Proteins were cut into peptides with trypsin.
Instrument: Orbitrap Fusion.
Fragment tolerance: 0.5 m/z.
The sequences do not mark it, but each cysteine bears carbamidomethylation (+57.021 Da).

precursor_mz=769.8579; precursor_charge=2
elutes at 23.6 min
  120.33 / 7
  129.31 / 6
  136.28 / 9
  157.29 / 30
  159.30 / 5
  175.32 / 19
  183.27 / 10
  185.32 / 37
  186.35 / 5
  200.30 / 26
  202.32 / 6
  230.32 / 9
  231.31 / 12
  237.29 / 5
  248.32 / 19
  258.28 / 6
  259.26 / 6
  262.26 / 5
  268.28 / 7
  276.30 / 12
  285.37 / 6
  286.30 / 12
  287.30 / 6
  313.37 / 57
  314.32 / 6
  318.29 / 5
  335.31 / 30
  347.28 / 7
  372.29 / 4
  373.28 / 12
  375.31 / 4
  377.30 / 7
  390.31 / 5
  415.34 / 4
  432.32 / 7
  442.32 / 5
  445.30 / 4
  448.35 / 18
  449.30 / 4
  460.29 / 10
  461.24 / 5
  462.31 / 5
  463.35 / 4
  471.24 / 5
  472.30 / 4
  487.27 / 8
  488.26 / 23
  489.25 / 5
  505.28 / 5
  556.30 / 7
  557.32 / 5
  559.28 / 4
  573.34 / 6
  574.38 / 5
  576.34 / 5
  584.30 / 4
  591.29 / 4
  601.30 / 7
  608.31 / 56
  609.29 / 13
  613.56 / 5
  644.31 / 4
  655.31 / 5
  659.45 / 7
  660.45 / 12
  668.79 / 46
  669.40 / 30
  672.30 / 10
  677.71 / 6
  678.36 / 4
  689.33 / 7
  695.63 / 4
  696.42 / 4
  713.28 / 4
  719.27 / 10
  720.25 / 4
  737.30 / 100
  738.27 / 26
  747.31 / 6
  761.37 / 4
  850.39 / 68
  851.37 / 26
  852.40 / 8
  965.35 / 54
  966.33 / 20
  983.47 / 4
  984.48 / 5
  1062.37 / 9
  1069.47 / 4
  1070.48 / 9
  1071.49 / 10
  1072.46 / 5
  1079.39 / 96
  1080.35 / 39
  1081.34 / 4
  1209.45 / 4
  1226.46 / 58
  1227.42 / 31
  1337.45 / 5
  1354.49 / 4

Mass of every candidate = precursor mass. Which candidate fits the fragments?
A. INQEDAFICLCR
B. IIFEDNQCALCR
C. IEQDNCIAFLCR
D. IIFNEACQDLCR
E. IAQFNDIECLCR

IAQFNDIECLCR, candidate E. Matched ions (b and y): 5 for A, 5 for B, 6 for C, 7 for D and 18 for E.

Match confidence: near certain
Fragment matches: 737.30 = y5, 1079.39 = y8, 850.39 = y6, 1226.46 = y9, 313.37 = b3, 608.31 = y4, 965.35 = y7, 1080.35 = y8 M+1, 185.32 = b2, 1227.42 = y9 M+1, 335.31 = y2, 157.29 = a2 or y1-H2O, 738.27 = y5 M+1, 851.37 = y6 M+1, 966.33 = y7 M+1, 175.32 = y1, 448.35 = y3, 609.29 = y4 M+1, 460.29 = b4, 672.30 = b6-NH3, 719.27 = y5-H2O, 1062.37 = y8-NH3, 556.30 = b5-H2O, 432.32 = a4, 689.33 = b6, 285.37 = a3, 442.32 = b4-H2O, 1354.49 = y10, 1209.45 = y9-NH3, 591.29 = y4-NH3, 449.30 = y3 M+1